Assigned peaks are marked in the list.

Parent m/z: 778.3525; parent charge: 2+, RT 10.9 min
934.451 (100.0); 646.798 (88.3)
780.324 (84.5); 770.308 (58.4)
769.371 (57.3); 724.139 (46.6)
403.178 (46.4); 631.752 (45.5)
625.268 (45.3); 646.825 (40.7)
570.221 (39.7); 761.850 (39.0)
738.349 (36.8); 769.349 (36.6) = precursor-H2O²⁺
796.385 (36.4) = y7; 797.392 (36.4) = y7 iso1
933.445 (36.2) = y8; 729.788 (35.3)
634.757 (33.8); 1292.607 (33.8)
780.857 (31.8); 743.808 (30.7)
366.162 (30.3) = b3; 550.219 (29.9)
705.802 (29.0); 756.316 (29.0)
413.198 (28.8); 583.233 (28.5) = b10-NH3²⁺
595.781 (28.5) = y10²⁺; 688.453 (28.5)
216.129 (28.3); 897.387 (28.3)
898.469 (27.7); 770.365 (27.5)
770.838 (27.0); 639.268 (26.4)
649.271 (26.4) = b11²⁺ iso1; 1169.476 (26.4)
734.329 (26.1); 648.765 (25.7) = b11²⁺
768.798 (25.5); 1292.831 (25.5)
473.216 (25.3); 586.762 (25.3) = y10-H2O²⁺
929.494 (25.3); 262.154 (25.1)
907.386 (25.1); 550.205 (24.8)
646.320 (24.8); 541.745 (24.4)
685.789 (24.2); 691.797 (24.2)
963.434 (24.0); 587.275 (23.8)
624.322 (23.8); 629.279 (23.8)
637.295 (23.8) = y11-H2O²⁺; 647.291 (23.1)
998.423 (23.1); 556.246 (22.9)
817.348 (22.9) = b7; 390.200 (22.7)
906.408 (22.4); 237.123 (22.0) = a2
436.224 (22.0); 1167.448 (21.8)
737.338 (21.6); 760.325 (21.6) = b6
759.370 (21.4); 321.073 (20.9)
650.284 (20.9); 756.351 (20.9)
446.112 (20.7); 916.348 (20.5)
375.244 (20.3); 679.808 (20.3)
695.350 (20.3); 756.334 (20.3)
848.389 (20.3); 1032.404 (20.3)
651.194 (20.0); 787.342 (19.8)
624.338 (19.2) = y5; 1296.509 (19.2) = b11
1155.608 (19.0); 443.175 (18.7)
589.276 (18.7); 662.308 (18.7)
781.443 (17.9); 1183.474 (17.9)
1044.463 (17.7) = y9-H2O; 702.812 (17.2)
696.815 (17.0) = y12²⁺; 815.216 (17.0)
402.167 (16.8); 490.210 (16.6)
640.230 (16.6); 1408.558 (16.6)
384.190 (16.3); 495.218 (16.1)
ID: YTTQEHGDYSNIK [0.90]
Mods: none; Molecular formula: C67H98N18O25; Theoretical neutral mass: 1554.6951 Da; Precursor error: -3.0 ppm; Explained intensity: 17%; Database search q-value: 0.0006; Protein: Spermatogenesis-associated protein 13 (SPATA13, Q96N96); Position in protein: 396-408; Species: Homo sapiens

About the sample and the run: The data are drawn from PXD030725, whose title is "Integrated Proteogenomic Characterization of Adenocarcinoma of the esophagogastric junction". The sample was sourced from Homo sapiens. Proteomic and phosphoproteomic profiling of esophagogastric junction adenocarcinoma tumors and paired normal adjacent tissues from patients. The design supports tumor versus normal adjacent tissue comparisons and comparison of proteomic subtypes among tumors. Tissue ground under liquid nitrogen, lysed, TCA precipitated, trypsin digested; phosphopeptides enriched by IMAC; nanoElute reversed-phase gradient, timsTOF Pro in PASEF mode. Recorded for this sample: material: esophagogastric junction tissue. Cleaved with trypsin.